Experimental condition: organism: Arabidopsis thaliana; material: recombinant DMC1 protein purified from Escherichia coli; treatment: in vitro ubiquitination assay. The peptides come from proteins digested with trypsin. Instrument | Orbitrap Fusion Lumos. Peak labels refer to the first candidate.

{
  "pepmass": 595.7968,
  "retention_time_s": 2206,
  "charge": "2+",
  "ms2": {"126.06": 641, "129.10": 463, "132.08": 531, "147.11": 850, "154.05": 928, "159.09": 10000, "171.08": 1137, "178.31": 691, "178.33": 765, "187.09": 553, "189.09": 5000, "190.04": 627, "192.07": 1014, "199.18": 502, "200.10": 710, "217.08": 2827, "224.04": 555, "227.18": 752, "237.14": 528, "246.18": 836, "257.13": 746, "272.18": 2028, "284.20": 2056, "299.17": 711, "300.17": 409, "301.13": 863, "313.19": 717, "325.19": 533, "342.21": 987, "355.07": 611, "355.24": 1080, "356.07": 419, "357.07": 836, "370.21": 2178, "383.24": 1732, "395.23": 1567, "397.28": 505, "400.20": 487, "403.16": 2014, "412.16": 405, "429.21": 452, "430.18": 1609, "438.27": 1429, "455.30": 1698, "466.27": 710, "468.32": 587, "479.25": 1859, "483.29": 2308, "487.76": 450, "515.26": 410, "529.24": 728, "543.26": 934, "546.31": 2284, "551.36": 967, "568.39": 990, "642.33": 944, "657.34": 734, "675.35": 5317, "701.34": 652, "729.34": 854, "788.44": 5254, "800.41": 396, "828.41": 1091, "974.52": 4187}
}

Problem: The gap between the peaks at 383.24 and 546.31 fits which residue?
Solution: Peak-to-peak difference 163.07; matches tyrosine (Y), residue mass 163.06.

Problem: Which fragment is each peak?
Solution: 159.09 (imm W) | 675.35 (y5) | 788.44 (y6) | 189.09 (a2) | 974.52 (y7) | 217.08 (b2) | 546.31 (y4) | 272.18 (int(WI-CO)) | 403.16 (b3) | 479.25 (y7-NH3 2+) | 383.24 (y3) | 430.18 (int(EYH)) | 543.26 (int(IEYH)) | 301.13 (int(YH)) | 147.11 (y1) | 246.18 (y2) | 657.34 (y5-H2O) | 529.24 (int(EYHV)) | 237.14 (int(HV)) | 400.20 (int(YHV)) | 129.10 (y1-H2O) | 429.21 (int(EWI)) | 487.76 (y7 2+) | 300.17 (int(WI)) | 412.16 (int(EYH-H2O))

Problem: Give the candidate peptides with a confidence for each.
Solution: SEWIEYHVK
Reliability: 99%

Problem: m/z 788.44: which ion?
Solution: The signal at m/z 788.44 corresponds to y6, namely the last 6 residues (IEYHVK), charge 1+.